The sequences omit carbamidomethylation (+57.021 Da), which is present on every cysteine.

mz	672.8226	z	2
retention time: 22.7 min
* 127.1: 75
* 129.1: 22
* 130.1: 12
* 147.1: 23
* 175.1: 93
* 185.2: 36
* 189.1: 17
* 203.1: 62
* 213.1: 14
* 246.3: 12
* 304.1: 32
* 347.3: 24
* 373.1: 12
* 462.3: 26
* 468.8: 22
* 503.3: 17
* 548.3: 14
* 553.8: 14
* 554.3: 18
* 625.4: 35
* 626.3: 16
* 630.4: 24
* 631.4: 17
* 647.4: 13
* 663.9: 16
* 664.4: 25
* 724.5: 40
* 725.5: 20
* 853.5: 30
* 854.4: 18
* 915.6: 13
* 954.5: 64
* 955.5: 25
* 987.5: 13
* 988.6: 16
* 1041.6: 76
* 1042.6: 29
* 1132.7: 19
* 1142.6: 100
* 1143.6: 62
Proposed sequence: AMTSTEVYDSLK (secure, 99%)
Elemental formula: C57H93N13O22S; Calculated mass: 1343.6279 Da; Bond coverage: 9 of 11; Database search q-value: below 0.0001; Source protein: Pyruvate flavodoxin/ferredoxin oxidoreductase domain protein (Nmar_0413, A9A5B0); Taxon: Nitrosopumilus maritimus
Assignments: 129.1 is y1-H2O, 147.1 is y1, 175.1 is a2, 185.2 is b2-H2O, 203.1 is b2, 304.1 is b3, 347.3 is y3, 373.1 is b4-H2O, 462.3 is y4, 468.8 is y8-H2O^2+, 625.4 is y5, 626.3 is y5 M+1, 663.9 is parent-H2O^2+, 724.5 is y6, 725.5 is y6 M+1, 853.5 is y7, 854.4 is y7 M+1, 954.5 is y8, 955.5 is y8 M+1, 1041.6 is y9, 1042.6 is y9 M+1, 1142.6 is y10, 1143.6 is y10 M+1

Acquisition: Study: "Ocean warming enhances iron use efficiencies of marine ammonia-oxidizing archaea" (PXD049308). Species: Nitrosopumilus maritimus SCM1. Recorded for this sample: strain: SCM1; material: whole cells; medium: trace metal clean medium with 1 mM ammonia. Peptides were produced with trypsin as the protease. Acquisition was done on Orbitrap Fusion. Fragment tolerance: 0.5 m/z.